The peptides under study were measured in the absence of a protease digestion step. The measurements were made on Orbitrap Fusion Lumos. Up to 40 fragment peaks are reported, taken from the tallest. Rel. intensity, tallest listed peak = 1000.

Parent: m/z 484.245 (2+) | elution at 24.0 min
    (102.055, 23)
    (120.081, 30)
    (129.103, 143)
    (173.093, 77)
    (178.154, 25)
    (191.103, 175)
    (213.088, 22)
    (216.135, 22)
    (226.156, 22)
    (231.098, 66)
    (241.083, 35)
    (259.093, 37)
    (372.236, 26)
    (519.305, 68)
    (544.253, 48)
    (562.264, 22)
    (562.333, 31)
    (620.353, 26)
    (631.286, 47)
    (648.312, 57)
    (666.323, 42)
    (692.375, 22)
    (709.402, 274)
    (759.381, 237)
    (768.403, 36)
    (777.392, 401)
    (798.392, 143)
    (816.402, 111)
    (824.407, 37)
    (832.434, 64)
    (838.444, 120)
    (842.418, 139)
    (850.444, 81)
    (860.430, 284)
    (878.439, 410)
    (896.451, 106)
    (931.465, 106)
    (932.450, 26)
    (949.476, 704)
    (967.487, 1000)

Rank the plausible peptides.
EEFRSKTA
Confidence: high, 99%

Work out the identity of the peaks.
a1 = 102.055 | F immonium = 120.081 | y2-H2O = 173.093 | y2 = 191.103 | int(SK) = 216.135 | a2 = 231.098 | b2-H2O = 241.083 | b2 = 259.093 | int(RSK) = 372.236 | int(FRSK) = 519.305 | b4-H2O = 544.253 | b4 = 562.264 | y5 = 562.333 | b5-H2O = 631.286 | y6-NH3 = 692.375 | y6 = 709.402 | b6-H2O = 759.381 | b6 = 777.392 | y7 = 838.444 | a7 = 850.444 | b7-H2O = 860.430 | b7 = 878.439 | precursor = 967.487

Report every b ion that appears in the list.
b2, b4, b6 and b7.

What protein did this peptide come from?
Intermembrane lipid transfer protein VPS13A (VPS13A, Q96RL7), residues 625 to 632.